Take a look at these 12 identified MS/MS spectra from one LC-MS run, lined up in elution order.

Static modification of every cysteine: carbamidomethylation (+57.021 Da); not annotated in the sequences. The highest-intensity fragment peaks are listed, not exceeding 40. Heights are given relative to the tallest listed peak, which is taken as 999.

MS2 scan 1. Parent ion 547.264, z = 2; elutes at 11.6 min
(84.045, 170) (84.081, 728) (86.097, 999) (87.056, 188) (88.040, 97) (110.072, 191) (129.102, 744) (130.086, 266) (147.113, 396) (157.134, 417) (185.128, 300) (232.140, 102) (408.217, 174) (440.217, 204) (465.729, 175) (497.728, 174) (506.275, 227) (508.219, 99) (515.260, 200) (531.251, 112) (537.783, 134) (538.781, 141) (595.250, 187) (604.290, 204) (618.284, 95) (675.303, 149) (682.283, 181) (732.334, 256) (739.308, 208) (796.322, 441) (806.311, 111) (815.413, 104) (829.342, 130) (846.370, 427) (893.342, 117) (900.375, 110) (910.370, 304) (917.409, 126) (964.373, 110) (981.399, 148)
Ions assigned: [(84.05, "immonium E-H2O"), (84.08, "immonium K-NH3"), (87.06, "immonium N"), (88.04, "immonium D"), (129.10, "y1-H2O"), (130.09, "y1-NH3"), (147.11, "y1"), (408.22, "y7-CH4SO^2+"), (440.22, "y7^2+"), (465.73, "y8-CH4SO^2+"), (497.73, "y8^2+"), (515.26, "p-CH4SO^2+"), (604.29, "y5")]
Call: VDM[Oxidation]KDENVK (90%)

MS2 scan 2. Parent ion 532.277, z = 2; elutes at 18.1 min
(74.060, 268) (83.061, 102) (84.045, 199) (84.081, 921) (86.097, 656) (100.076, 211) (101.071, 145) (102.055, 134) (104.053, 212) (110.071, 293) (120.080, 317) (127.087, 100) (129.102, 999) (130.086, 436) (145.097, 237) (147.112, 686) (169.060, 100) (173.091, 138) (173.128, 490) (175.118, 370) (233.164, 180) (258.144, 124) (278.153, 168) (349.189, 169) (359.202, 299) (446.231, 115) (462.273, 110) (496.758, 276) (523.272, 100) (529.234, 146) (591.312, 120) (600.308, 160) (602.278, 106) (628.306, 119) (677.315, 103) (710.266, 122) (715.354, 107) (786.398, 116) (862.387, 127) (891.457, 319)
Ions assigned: [(74.06, "immonium T"), (84.05, "immonium E-H2O"), (84.08, "immonium K-NH3"), (86.10, "immonium L/I"), (102.06, "immonium E"), (104.05, "immonium M"), (129.10, "y1-H2O"), (130.09, "y1-NH3"), (145.10, "a2"), (147.11, "y1"), (173.09, "b2"), (258.14, "internal KE"), (278.15, "y2"), (349.19, "y3"), (446.23, "y8^2+"), (462.27, "y4"), (496.76, "y9^2+"), (523.27, "p-H2O^2+"), (591.31, "y5"), (602.28, "b6"), (715.35, "b7"), (786.40, "b8"), (891.46, "y8")]
Call: ATGDKEIAMK (99%)

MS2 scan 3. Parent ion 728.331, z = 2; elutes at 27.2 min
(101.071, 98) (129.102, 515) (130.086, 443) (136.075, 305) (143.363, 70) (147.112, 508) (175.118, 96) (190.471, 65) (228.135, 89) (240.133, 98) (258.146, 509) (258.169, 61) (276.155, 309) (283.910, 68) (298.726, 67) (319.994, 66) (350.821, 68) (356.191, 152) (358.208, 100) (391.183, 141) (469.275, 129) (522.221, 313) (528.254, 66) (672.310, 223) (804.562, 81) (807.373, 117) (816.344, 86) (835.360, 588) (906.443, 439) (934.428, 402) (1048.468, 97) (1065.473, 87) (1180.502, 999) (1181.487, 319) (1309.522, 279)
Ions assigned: [(101.07, "immonium Q"), (129.10, "y1-H2O"), (130.09, "y1-NH3"), (136.08, "immonium Y"), (147.11, "y1"), (258.15, "y2-H2O"), (276.16, "y2"), (391.18, "y3"), (522.22, "y4"), (528.25, "b4"), (672.31, "b6"), (807.37, "a7"), (835.36, "b7"), (906.44, "a8"), (934.43, "b8"), (1048.47, "b9-NH3"), (1065.47, "b9"), (1180.50, "b10"), (1309.52, "b11")]
Call: RNQEGSYVMDEK (99%)

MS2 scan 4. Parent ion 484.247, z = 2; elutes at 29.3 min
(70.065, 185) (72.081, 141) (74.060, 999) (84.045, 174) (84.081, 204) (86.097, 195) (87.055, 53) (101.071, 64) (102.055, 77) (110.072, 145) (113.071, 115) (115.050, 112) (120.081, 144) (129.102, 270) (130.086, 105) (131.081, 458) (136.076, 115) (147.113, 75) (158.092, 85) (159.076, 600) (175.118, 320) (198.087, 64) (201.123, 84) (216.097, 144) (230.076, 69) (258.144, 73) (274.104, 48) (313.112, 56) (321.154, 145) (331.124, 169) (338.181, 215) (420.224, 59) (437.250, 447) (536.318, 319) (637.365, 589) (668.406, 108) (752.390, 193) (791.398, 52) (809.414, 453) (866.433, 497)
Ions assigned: [(72.08, "immonium V"), (74.06, "a1"), (87.06, "internal GG-CO"), (115.05, "internal GG"), (131.08, "a2"), (136.08, "immonium Y"), (158.09, "y1-NH3"), (159.08, "b2"), (175.12, "y1"), (198.09, "b3-H2O"), (201.12, "internal TV"), (216.10, "b3"), (230.08, "internal GGD"), (274.10, "internal GDT"), (313.11, "b4-H2O"), (321.15, "y2-NH3"), (331.12, "b4"), (338.18, "y2"), (420.22, "y3-NH3"), (437.25, "y3"), (536.32, "y4"), (637.37, "y5"), (752.39, "y6"), (791.40, "y7-H2O"), (809.41, "y7"), (866.43, "y8")]
Call: TGGDTVVYR (99%)

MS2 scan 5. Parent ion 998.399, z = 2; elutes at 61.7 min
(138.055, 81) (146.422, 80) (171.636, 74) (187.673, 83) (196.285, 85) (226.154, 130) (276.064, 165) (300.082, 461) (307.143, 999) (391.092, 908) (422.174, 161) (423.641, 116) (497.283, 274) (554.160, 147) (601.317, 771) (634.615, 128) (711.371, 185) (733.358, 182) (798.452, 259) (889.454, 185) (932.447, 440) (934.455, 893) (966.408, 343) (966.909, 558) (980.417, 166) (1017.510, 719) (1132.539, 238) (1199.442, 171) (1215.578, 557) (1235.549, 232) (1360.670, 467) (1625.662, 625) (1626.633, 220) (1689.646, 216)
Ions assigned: [(276.06, "b2"), (307.14, "y2"), (391.09, "b3"), (422.17, "y3"), (554.16, "b4"), (733.36, "y6"), (889.45, "y7"), (1017.51, "y8"), (1132.54, "y9"), (1199.44, "b9-CH4SO"), (1215.58, "y10-CH4SO"), (1625.66, "b13-CH4SO"), (1689.65, "b13")]
Call: DCDYYM[Oxidation]DQRPTIDCK (99%)

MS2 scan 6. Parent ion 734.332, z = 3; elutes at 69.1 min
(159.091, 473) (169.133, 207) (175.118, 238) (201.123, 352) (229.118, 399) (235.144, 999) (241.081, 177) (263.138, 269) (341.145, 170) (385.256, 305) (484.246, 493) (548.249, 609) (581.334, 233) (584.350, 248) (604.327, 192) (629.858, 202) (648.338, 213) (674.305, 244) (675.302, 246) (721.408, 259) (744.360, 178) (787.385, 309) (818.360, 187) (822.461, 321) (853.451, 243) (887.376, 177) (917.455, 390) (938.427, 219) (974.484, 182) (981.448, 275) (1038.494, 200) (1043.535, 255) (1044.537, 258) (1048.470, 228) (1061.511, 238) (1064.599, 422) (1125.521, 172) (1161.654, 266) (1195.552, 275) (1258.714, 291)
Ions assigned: [(159.09, "immonium W"), (175.12, "y1"), (385.26, "y3"), (584.35, "y5"), (648.34, "y12^2+"), (721.41, "y6"), (822.46, "y7"), (1064.60, "y9")]
Call: DNWSSNSDSGSELTHAQPIR (90%)

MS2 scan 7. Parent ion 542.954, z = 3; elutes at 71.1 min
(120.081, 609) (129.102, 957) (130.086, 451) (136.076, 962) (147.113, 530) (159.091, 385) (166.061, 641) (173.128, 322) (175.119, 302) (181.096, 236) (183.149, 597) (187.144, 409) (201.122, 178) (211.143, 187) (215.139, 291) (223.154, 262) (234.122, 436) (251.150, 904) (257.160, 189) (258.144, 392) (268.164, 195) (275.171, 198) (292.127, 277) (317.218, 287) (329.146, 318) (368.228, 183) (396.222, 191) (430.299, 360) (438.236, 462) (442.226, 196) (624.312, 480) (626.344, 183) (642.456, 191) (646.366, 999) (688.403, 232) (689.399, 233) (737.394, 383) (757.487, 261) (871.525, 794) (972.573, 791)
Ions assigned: [(129.10, "y1-H2O"), (130.09, "y1-NH3"), (136.08, "immonium Y"), (147.11, "y1"), (159.09, "immonium W"), (223.15, "a2"), (251.15, "b2"), (257.16, "y2-H2O"), (258.14, "y2-NH3"), (268.16, "internal PIG"), (275.17, "y2"), (396.22, "internal PIGAG"), (438.24, "y3"), (624.31, "y4"), (646.37, "b7"), (737.39, "y5")]
Call: IHPIGAGPM[Oxidation]IWYQK (99%)

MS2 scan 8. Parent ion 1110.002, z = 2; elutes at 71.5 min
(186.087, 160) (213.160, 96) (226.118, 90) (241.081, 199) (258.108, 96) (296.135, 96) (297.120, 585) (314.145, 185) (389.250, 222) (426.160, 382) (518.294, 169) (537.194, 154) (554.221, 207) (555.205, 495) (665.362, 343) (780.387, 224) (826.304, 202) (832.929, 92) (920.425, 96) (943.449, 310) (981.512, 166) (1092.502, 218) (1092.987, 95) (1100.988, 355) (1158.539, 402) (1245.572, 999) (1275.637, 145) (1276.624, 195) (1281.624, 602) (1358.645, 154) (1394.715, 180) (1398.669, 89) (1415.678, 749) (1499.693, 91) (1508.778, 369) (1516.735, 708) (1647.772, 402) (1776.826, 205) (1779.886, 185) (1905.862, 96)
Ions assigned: [(186.09, "b2"), (258.11, "internal QE"), (296.14, "b3-H2O"), (297.12, "b3-NH3"), (314.15, "b3"), (389.25, "y3"), (426.16, "b4-NH3"), (518.29, "y4"), (554.22, "b5-H2O"), (555.21, "b5-NH3"), (665.36, "y5"), (780.39, "y6"), (943.45, "y7"), (1100.99, "p-H2O^2+"), (1158.54, "y9"), (1245.57, "y10"), (1358.65, "y11"), (1398.67, "y12-NH3"), (1415.68, "y12"), (1499.69, "y13-NH3"), (1516.74, "y13"), (1647.77, "y14"), (1776.83, "y15"), (1905.86, "y16")]
Call: QGQEEMTGISSQYDFENKK (99%)

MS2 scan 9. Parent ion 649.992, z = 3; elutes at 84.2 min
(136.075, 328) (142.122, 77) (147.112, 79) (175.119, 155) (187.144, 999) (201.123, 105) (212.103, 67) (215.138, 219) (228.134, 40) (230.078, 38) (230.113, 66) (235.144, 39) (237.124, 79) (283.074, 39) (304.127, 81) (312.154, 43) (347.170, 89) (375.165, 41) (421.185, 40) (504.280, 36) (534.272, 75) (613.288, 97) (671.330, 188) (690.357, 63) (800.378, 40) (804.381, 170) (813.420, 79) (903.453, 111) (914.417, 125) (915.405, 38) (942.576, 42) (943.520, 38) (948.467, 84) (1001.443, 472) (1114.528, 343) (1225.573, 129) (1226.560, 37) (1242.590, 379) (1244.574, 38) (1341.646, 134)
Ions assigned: [(136.08, "immonium Y"), (175.12, "y1"), (187.14, "a2"), (201.12, "internal IS"), (212.10, "internal AGT-H2O"), (215.14, "b2"), (228.13, "internal VQ"), (230.11, "internal AGT"), (421.19, "y3"), (504.28, "internal YVQI"), (534.27, "y4"), (613.29, "y10-NH3^2+"), (671.33, "y5"), (800.38, "y6"), (914.42, "y7"), (1001.44, "y8"), (1114.53, "y9"), (1225.57, "y10-NH3"), (1242.59, "y10"), (1341.65, "y11")]
Call: TIAGTYVQISNEHLMDR (99%)

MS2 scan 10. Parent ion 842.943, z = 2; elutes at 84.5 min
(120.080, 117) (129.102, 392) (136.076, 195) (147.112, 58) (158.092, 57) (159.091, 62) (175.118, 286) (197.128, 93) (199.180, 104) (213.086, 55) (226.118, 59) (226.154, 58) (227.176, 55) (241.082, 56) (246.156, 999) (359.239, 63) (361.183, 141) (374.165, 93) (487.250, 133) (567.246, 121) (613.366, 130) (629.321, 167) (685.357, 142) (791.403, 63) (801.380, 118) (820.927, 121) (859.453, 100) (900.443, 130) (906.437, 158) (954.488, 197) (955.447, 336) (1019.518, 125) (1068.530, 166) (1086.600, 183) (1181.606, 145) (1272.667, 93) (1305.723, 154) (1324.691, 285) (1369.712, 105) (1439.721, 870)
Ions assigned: [(158.09, "y1-NH3"), (159.09, "immonium W"), (175.12, "y1"), (199.18, "internal II-CO"), (227.18, "internal II"), (246.16, "y2"), (361.18, "y3"), (374.17, "b4"), (487.25, "b5"), (1068.53, "y9-NH3"), (1181.61, "y10-NH3"), (1324.69, "b12"), (1439.72, "b13")]
Call: TGSQIILPWRGDDAR (90%)

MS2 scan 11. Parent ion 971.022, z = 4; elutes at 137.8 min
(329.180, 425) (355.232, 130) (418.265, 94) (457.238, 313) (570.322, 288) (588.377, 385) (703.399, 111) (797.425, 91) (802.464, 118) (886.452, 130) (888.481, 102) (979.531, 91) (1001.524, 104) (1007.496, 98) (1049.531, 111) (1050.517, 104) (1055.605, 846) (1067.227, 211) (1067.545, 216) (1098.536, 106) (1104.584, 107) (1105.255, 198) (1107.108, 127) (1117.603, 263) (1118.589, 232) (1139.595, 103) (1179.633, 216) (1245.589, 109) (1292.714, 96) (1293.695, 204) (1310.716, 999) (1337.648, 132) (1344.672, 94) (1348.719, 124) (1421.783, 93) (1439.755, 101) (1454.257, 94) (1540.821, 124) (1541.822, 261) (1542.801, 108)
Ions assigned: [(329.18, "b3"), (355.23, "internal LQI"), (457.24, "b4"), (570.32, "b5"), (588.38, "y5"), (703.40, "y6"), (802.46, "y7"), (979.53, "y19-NH3^2+"), (1001.52, "b17-H2O^2+"), (1055.61, "y10"), (1104.58, "y30^3+"), (1179.63, "y22^2+"), (1292.71, "y13-H2O"), (1293.70, "y13-NH3"), (1310.72, "y13"), (1348.72, "y25-NH3^2+"), (1421.78, "y14-H2O"), (1439.76, "y14"), (1540.82, "y15"), (1542.80, "y28^2+")]
Call: SQLQILNDQQQNLFHVLALHTEPGTPGVVDSLQLK (90%)

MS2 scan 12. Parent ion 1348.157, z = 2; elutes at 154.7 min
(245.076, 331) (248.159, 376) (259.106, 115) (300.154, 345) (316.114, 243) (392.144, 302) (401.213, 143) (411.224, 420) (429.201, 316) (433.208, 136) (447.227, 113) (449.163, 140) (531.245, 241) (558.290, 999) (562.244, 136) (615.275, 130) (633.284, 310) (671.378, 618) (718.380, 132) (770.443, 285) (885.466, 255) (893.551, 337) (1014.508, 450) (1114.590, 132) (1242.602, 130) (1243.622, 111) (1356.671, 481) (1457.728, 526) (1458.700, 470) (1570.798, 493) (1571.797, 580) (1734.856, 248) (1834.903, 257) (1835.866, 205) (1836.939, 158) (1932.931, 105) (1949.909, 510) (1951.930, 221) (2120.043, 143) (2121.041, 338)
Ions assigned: [(245.08, "internal DE"), (248.16, "y2"), (300.15, "b3"), (316.11, "internal ADE"), (392.14, "internal DEF"), (411.22, "y3"), (429.20, "b4"), (433.21, "internal FGID"), (449.16, "internal DEFG"), (558.29, "y4"), (615.28, "b6-H2O"), (633.28, "b6"), (671.38, "y5"), (770.44, "y6"), (885.47, "y7"), (1014.51, "y8"), (1242.60, "y10"), (1356.67, "y11"), (1457.73, "y12"), (1570.80, "y13"), (1571.80, "y13 isotope"), (1834.90, "y15"), (1932.93, "y16-NH3"), (1949.91, "y16"), (2120.04, "y18"), (2121.04, "y18 isotope")]
Call: LADEFGIDTYLTNEVEDVIFYTK (99%)

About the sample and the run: The analysed material came from Mytilus edulis. Sample conditions: material: digestive gland mitochondria; extract: phosphoprotein enrichment; treatment: hypoxia-reoxygenation (10 min anoxia, 15 min reoxygenation). Protease for the digest: trypsin. Recorded on Q Exactive.